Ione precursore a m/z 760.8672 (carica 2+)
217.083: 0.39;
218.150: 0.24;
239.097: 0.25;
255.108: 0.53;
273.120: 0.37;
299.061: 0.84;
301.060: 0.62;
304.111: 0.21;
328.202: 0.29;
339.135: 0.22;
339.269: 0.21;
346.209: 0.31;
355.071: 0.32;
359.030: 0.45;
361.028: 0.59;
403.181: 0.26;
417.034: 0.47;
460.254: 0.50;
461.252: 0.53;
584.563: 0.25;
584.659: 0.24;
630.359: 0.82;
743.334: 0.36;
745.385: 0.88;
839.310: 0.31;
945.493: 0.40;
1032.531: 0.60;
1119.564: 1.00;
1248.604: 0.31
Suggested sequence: ANSESSK[+72.0211]DGLNQAK
Assignment confidence: 0.75
Alternatives: -
Fragment ions: 218.15 = y2+, 346.21 = y3+, 460.25 = y4+, 630.36 = y6+, 745.39 = y7+, 945.49 = y8+, 1032.53 = y9+, 1119.56 = y10+, 1248.60 = y11+, 273.12 = b3+, 255.11 = b3-H2O+, 217.08 = internal SE, 403.18 = internal SK[+72.0211]D

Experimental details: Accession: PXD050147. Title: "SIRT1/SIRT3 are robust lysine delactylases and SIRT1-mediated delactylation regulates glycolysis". The sample was sourced from Homo sapiens. The study asks whether the sirtuins SIRT1 and SIRT3 remove lysine lactylation (Kla) and which proteins they target. Proteins from wild-type, SIRT1 knockout and SIRT3 knockout HepG2 cells were digested, and lactylated or acetylated peptides were enriched with pan-specific antibodies and quantified. Peptides were produced with trypsin as the protease. Data were collected with HCD fragmentation on Q Exactive HF.